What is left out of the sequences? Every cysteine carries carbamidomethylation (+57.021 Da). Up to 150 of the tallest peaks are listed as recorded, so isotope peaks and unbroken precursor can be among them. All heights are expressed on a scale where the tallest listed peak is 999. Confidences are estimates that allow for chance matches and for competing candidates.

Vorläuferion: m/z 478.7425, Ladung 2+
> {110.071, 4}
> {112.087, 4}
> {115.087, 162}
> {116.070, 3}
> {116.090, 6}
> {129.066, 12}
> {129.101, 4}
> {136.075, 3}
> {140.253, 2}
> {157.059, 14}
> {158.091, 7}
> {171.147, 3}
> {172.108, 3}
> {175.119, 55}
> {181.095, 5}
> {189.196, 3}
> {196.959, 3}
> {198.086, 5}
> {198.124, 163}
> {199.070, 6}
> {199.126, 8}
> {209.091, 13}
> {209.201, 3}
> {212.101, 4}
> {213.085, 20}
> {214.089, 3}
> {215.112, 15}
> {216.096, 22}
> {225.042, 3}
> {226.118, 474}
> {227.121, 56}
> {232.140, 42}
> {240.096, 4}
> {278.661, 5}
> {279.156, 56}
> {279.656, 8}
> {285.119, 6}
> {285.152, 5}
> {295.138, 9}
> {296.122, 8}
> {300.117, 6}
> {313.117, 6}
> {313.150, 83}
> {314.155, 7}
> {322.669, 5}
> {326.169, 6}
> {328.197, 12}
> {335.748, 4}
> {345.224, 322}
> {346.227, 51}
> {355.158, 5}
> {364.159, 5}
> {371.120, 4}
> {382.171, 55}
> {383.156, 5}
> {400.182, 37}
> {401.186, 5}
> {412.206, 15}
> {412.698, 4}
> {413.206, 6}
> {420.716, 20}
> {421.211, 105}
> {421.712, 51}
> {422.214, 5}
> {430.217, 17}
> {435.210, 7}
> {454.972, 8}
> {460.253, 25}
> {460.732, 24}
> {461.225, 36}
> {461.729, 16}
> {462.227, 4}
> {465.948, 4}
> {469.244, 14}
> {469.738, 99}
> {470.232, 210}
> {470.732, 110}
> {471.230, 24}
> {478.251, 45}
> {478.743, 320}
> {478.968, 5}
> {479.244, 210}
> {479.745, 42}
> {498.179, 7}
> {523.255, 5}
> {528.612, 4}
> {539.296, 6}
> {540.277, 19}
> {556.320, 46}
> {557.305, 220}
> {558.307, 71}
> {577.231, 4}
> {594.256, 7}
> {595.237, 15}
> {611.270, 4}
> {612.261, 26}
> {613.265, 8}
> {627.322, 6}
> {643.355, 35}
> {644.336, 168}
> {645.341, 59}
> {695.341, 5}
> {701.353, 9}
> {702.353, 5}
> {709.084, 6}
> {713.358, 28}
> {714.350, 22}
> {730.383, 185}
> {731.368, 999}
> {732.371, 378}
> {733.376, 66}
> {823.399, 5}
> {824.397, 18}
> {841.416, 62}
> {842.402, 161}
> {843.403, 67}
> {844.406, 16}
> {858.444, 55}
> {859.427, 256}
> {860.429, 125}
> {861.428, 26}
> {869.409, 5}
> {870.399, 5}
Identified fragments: 175.12 is y1 +R, 232.14 is y2 +G, 345.22 is y3 +L, 460.25 is y4 +N(deam), 557.31 is y5 +P, 279.16 is y5 2+, 644.34 is y6 +S, 322.67 is y6 2+, 731.37 is y7 +S, 859.43 is y8 +Q, 430.22 is y8 2+, 226.12 is b2 +PQ, 313.15 is b3 +S, 400.18 is b4 +S, 612.26 is b6 +PN(deam), 158.09 is y1-NH3, 215.11 is y2-NH3, 328.20 is y3-NH3, 540.28 is y5-NH3, 713.36 is y7-H2O, 841.42 is y8-H2O, 842.40 is y8-NH3, 421.21 is y8-H2O 2+, 209.09 is b2-NH3, 295.14 is b3-H2O, 296.12 is b3-NH3, 382.17 is b4-H2O, 383.16 is b4-NH3, 594.26 is b6-H2O, 595.24 is b6-NH3, 198.12 is a2, 285.15 is a3, 469.74 is precursor-H2O 2+, 470.23 is precursor-NH3 2+, 478.74 is precursor 2+, 198.09 is internal QS-H2O, 213.09 is internal PN(deam), 216.10 is internal QS, 300.12 is internal SPN(deam), 326.17 is internal PN(deam)L, 413.21 is internal SPN(deam)L, 112.09 is imm R-NH3, 199.13 is a2 M+1, 214.09 is internal PN(deam) M+1, 227.12 is b2 M+1, 279.66 is y5 2+ M+1, 314.16 is b3 M+1, 346.23 is y3 M+1, 401.19 is b4 M+1, 421.71 is y8-H2O 2+ M+1, 422.21 is y8-H2O 2+ M+2, 470.73 is precursor-NH3 2+ M+1, 471.23 is precursor-NH3 2+ M+2, 479.24 is precursor 2+ M+1, 479.75 is precursor 2+ M+2, 558.31 is y5 M+1, 613.27 is b6 M+1, 645.34 is y6 M+1, 732.37 is y7 M+1, 733.38 is y7 M+2, 843.40 is y8-NH3 M+1, 844.41 is y8-NH3 M+2, 860.43 is y8 M+1, 861.43 is y8 M+2
Top candidate: PQSSPN(deam)LGR
Confidence in the match: very strong, 99%
Competing matches: none
Error: -1.9 ppm | Explained intensity: 86% | Bond coverage: 8 of 8 | From protein: Aldehyde dehydrogenase family 3 member B1 (ALDH3B1, P43353) | Position in protein: 276-284 | Order taken from the database: none

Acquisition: This sample is of Homo sapiens origin. Fragmentation | HCD.